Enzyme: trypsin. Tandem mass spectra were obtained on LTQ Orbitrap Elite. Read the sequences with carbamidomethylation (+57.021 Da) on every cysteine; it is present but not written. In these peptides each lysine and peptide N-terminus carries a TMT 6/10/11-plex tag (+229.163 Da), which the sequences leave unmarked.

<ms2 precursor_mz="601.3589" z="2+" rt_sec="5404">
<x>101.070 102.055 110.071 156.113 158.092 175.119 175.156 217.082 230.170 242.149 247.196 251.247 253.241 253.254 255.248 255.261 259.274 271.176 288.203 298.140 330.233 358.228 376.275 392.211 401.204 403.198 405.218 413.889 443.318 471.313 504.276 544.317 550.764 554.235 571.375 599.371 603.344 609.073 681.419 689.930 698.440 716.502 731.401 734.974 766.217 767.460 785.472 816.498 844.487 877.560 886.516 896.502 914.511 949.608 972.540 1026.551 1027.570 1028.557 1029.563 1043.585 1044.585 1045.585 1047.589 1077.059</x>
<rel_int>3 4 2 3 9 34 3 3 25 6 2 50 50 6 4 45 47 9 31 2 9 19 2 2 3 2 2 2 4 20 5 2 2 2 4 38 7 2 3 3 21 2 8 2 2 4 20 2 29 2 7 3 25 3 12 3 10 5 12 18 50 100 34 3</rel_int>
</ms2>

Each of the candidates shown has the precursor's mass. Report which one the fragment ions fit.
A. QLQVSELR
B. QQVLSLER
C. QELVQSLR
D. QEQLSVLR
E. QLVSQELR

A; QLQVSELR. How many b and y ions does each candidate match? 12 for A, 6 for B, 5 for C, 5 for D and 8 for E.

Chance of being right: 99%
Assignments:
  101.07 imm Q
  102.06 imm E
  158.09 y1-NH3
  175.12 y1
  230.17 whole tag
  271.18 y2-NH3
  288.20 y2
  330.23 a1
  358.23 b1
  443.32 a2
  471.31 b2
  504.28 y4
  571.38 a3
  599.37 b3
  603.34 y5
  698.44 b4
  731.40 y6
  767.46 b5-H2O
  785.47 b5
  844.49 y7
  886.52 a6
  896.50 b6-H2O
  914.51 b6